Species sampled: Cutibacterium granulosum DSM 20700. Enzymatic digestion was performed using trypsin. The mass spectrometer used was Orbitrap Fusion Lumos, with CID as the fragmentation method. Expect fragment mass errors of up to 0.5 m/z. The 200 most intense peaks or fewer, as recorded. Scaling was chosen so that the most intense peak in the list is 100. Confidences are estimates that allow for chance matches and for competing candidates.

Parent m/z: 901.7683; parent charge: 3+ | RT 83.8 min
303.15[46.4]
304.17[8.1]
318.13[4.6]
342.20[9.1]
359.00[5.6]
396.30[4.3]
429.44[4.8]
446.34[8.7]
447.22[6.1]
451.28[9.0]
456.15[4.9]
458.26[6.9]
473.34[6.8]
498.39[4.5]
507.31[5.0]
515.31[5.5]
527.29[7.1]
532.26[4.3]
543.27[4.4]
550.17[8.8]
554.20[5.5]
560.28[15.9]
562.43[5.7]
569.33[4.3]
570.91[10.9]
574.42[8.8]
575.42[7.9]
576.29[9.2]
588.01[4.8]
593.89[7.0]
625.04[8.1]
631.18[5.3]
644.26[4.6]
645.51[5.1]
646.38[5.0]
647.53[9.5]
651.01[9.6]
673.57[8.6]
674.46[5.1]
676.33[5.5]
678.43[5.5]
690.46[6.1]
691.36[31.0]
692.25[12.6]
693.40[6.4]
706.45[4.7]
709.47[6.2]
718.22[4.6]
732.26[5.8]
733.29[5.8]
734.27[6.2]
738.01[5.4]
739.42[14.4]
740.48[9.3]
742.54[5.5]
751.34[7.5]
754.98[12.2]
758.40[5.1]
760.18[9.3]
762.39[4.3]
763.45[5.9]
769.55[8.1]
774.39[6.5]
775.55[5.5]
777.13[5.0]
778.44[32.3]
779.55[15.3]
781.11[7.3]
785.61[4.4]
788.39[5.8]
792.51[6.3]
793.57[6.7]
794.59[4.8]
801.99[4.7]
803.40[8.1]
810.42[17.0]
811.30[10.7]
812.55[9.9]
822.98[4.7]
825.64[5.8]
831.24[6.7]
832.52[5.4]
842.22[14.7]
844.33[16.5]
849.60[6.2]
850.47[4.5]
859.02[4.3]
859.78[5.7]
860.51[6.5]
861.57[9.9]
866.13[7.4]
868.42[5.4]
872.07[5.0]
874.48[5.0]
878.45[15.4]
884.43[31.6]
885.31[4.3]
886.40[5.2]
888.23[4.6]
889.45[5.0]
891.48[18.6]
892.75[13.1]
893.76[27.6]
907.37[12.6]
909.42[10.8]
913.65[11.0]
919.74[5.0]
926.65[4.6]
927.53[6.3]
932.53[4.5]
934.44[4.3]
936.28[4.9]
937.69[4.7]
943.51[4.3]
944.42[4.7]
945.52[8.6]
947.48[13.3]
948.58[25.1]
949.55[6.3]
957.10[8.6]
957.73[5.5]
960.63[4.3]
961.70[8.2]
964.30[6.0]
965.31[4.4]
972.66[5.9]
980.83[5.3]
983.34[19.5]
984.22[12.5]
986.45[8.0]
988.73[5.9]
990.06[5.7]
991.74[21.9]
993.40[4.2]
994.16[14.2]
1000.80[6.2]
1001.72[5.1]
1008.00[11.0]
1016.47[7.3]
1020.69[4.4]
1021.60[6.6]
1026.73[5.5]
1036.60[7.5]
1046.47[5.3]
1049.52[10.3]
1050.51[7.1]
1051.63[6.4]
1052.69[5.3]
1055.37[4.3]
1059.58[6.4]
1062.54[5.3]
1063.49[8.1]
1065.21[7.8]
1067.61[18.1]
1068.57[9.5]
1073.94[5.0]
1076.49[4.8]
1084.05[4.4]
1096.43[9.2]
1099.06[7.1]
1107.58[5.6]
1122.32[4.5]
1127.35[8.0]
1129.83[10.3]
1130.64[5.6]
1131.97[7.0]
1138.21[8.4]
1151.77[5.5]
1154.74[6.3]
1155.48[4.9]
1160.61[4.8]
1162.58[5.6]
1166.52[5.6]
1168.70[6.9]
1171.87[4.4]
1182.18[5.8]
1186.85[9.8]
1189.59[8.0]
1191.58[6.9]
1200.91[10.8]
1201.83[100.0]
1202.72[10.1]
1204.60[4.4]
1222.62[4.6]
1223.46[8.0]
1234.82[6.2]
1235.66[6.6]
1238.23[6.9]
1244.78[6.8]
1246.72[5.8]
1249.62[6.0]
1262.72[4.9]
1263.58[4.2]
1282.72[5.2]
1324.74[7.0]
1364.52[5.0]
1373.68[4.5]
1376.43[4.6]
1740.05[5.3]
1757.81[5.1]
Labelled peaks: y2 303.15; y5 576.29; y6 739.42; y7 810.42; y8 947.48; y9 1046.47; y10 2+ 574.42; y11 2+ 625.04; y15 2+ 844.33; y20 3+ 754.98; b12 1324.74; b14 2+ 778.44; b18 2+ 983.34; b22 2+ 1200.91; y7 isotope 811.30
Best hit: VLNDEFGIEHGIMTTVHAYTGDQR
How sure: fairly high, 95%
Elemental formula: C117H179N33O39S
Bonds covered: 11 of 23
Protein: Glyceraldehyde-3-phosphate dehydrogenase (H641_06730, U1EWK7)
Position in protein: 164-187
Taxon: Cutibacterium granulosum